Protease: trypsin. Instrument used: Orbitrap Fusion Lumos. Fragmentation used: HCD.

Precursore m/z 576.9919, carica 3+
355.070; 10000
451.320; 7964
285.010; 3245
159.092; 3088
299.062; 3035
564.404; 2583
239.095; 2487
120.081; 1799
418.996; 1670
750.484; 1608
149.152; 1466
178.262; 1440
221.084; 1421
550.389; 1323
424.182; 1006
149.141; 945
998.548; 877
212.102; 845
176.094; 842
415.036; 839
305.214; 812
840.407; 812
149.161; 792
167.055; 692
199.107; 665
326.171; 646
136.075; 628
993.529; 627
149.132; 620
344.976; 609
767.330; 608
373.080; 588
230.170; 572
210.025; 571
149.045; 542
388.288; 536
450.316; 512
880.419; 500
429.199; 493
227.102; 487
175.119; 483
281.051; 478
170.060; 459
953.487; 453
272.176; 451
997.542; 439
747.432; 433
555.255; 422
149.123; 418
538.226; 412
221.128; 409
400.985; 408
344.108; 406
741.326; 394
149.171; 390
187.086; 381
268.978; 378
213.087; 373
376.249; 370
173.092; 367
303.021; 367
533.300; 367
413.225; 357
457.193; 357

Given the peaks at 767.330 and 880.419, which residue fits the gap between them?
Gap: 113.089 | Match: leucine or isoleucine (L/I) | Residue mass: 113.084

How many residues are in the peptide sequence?
It contains 13 residues.

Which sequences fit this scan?
  ATGNPNPDIVWLK(tmtpro), 0.99

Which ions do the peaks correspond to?
451.320 = y1, 564.404 = y2, 750.484 = y3, 173.092 = b2, 555.255 = b6, 767.330 = b8, 880.419 = b9, 212.102 = b3-H2O, 424.182 = b5-NH3, 538.226 = b6-NH3, 326.171 = internal-PDI, 159.092 = Imm-W, 305.214 = whole tag